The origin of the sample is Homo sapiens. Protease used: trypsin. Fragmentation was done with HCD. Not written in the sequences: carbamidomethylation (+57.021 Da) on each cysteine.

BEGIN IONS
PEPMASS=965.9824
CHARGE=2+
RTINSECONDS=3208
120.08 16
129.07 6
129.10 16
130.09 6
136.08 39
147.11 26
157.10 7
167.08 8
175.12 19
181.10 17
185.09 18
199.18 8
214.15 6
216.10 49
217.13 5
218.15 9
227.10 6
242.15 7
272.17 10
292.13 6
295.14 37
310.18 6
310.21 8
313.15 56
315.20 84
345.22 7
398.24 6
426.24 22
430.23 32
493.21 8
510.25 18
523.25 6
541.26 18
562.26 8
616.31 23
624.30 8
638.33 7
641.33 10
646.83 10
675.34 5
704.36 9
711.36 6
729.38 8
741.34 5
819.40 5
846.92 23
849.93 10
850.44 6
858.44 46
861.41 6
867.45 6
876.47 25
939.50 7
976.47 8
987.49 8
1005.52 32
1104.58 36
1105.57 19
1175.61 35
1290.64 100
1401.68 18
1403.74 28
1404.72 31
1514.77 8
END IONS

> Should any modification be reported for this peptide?
Yes. Modification(s): deamidation on N7.

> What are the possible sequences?
TNPSQLN[Deamidated]AVEFLWDPAK
Assignment confidence: 0.99

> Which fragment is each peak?
120.08 → immonium F
129.10 → y1-18
130.09 → y1-17
147.11 → y1
157.10 → int(PS-28)
167.08 → int(PS-18)
185.09 → int(PS)
214.15 → int(QL-28)
216.10 → b2
218.15 → y2
242.15 → int(QL)
295.14 → b3-18
313.15 → b3
315.20 → y3
426.24 → int(PSQL)
430.23 → y4
541.26 → int(PSQLN[Deamidated])
616.31 → y5
624.30 → b6-17
641.33 → b6
849.93 → y15-17^2
858.44 → y15^2
876.47 → y7
987.49 → y8-18
1005.52 → y8
1104.58 → y9
1175.61 → y10
1290.64 → y11
1403.74 → y12
1514.77 → y13-17

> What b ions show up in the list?
b2, b3 and b6.

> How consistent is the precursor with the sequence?
That is an error of +1.6 ppm, since the calculated m/z is 965.9809.

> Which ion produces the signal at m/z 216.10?
The ion at m/z 216.10 is b2, corresponding to the first 2 residues (TN), charge 1+.